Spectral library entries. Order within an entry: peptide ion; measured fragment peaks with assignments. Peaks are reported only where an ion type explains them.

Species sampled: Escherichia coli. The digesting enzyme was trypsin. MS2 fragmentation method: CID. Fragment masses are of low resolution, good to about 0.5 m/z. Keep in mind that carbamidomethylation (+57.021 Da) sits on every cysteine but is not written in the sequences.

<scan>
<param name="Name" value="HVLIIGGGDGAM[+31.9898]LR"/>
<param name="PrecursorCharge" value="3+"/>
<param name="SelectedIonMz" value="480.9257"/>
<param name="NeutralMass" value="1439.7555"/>
<ions>
  <p mz="288.23" intensity="11" ann="y2"/>
  <p mz="346.08" intensity="43" ann="b7²⁺"/>
  <p mz="366.07" intensity="8" ann="b8-NH3²⁺"/>
  <p mz="404.85" intensity="13" ann="y8²⁺"/>
  <p mz="431.89" intensity="17" ann="b9²⁺"/>
  <p mz="451.34" intensity="70" ann="y3 or b10-H2O²⁺"/>
  <p mz="460.05" intensity="30" ann="b10²⁺"/>
  <p mz="463.05" intensity="100" ann="b4"/>
  <p mz="464.09" intensity="32" ann="b4 iso1"/>
  <p mz="475.12" intensity="30" ann="precursor-H2O³⁺"/>
  <p mz="495.88" intensity="11" ann="b11²⁺"/>
  <p mz="576.27" intensity="17" ann="b5"/>
  <p mz="577.30" intensity="17" ann="b12²⁺"/>
  <p mz="579.15" intensity="16" ann="y5"/>
  <p mz="633.36" intensity="8" ann="b6"/>
</ions>
</scan>
ID confidence: strong, 90%